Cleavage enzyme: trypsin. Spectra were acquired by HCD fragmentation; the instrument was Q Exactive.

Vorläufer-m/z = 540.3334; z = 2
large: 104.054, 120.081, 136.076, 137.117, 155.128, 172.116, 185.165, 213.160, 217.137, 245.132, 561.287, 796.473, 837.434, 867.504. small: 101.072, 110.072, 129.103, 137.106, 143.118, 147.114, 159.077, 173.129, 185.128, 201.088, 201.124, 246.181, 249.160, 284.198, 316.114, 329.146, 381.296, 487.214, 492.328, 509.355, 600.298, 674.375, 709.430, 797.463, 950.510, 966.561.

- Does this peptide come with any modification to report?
  Yes: a heavy SILAC label on K10.

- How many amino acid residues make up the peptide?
  Length: 10 residues.

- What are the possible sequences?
  LVASAEQLLK(+8)
Confidence in the match: very strong, 99%

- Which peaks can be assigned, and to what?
  y1 155.128, y3 381.296, y4 509.355, y6 709.430, y7 796.473, y8 867.504, y9 966.561, b2 213.160, b3 284.198, y1-H2O 137.117, y4-NH3 492.328, a2 185.165, internal AS 159.077, internal AE 201.088, internal AEQ 329.146, imm. Q 101.072